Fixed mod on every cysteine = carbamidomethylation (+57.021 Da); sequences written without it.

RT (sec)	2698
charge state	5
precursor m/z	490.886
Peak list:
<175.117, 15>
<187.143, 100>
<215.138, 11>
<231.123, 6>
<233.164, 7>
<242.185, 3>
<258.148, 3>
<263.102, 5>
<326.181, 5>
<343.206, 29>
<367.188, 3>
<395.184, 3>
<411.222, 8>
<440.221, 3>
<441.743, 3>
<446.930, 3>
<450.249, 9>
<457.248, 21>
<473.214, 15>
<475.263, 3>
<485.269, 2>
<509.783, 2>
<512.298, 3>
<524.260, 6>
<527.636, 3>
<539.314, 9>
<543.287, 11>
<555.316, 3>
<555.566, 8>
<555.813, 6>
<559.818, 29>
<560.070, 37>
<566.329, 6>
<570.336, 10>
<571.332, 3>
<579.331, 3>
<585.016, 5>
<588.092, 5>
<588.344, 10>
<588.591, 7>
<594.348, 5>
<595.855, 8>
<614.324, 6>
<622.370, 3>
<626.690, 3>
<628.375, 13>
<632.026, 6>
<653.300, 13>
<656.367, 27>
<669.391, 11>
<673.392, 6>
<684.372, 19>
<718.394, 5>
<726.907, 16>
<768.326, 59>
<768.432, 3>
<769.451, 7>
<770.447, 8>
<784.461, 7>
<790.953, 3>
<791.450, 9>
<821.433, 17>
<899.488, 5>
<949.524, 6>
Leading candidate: TLSERGLLKDFLKKHNLNPAR [0.99]
Modified residues: none; Formula: C109H184N34O30; Theoretical neutral mass: 2449.3918 Da; Residues the ladder does not order: T1-L2, S3-L8, P19-A20
Peak labels: 175.117 is y1 | 187.143 is a2 | 215.138 is b2 | 242.185 is LK internal | 263.102 is DF internal | 326.181 is y3-NH3 | 343.206 is y3 | 411.222 is y7(2+) | 440.221 is y4-NH3 | 457.248 is y4 | 475.263 is y8(2+) | 527.636 is y13(3+) | 539.314 is y9(2+) | 570.336 is y5 | 595.855 is y10(2+) | 669.391 is y11(2+) | 684.372 is y6 | 718.394 is y12-NH3(2+) | 726.907 is y12(2+) | 790.953 is y13(2+) | 821.433 is y7 | 949.524 is y8

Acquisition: Source organism: Homo sapiens. Conditions of this sample: material: urine; method: MStern blot, Q Exactive, 75 min gradient, DDA. Protease for the digest: trypsin. The technique used to fragment the peptides was HCD.